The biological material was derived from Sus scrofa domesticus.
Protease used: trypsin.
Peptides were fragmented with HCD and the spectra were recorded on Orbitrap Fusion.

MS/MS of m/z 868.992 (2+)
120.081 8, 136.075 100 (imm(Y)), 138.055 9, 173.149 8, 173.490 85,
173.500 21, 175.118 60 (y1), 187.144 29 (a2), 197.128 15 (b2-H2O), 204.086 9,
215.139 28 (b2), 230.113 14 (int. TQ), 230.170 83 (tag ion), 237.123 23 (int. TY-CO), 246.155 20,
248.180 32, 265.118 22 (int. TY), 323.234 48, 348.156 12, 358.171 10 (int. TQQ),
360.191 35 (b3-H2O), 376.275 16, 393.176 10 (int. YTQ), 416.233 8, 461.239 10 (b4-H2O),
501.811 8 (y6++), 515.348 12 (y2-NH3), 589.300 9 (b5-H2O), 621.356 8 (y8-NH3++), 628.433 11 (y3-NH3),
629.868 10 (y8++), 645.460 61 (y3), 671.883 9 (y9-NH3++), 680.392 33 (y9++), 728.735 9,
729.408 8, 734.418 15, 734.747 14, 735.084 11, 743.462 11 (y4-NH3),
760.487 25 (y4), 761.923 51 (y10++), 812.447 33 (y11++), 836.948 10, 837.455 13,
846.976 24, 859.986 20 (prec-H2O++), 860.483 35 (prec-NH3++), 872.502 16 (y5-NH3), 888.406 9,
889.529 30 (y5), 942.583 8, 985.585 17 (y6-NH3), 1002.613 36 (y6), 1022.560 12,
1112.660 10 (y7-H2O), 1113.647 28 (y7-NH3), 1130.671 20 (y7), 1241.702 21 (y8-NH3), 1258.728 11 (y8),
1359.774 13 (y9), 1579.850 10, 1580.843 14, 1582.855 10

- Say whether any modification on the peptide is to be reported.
  Yes, this peptide carries a TMT 6/10/11-plex tag on K11.

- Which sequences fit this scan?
  LTYTQQLEDLK[TMT6plex]R
ID confidence: 0.99

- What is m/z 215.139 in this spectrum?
  At m/z 215.139 the ion is b2, which denotes the first 2 residues (LT), charge 1+.

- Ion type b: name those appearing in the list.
  b2.

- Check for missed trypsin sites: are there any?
  1 in total, after K11.

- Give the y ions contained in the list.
  y1, y3, y4, y5, y6, y7, y8, y9, y10 and y11.